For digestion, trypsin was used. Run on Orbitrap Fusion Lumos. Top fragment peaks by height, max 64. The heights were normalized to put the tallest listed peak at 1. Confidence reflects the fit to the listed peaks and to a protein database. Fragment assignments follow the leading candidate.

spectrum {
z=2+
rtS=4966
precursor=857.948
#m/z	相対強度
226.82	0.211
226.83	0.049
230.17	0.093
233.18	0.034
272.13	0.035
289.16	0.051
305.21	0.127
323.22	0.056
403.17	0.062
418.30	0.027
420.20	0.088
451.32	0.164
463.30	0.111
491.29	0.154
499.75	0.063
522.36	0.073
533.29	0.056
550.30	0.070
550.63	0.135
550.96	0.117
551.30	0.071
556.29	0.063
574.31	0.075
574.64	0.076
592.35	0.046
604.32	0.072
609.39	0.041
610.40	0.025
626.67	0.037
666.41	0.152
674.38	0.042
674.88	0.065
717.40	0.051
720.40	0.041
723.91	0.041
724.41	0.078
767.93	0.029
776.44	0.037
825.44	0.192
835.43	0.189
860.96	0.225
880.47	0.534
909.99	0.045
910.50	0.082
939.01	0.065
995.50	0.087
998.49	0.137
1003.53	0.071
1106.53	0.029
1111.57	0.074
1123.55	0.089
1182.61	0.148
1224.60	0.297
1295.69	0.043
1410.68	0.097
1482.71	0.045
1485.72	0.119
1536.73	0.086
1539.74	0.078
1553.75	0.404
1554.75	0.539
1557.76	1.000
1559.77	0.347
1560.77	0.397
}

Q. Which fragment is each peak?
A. 289.16: y3 +GGR | 420.20: y4 +M | 533.29: y5 +I | 604.32: y6 +A | 717.40: y7 +I | 880.47: y8 +Y | 995.50: y9 +D | 1123.55: y10 +Q | 1224.60: y11 +T | 491.29: b1 +(tmtpro)-W | 592.35: b2 +T | 720.40: b3 +Q | 835.43: b4 +D | 998.49: b5 +Y | 1111.57: b6 +I | 1182.61: b7 +A | 1295.69: b8 +I | 272.13: y3-NH3 | 403.17: y4-NH3 | 1106.53: y10-NH3 | 463.30: a1 | 305.21: cleaved tag

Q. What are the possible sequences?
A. (tmtpro)-WTQDYIAIMGGR
Confidence in the match: almost certain, 99%

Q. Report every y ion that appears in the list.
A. y3, y4, y5, y6, y7, y8, y9, y10 and y11.

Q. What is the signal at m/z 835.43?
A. That's b4 at m/z 835.43, in other words the first 4 residues (WTQD), charge 1+.

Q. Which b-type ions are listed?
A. b1, b2, b3, b4, b5, b6, b7 and b8.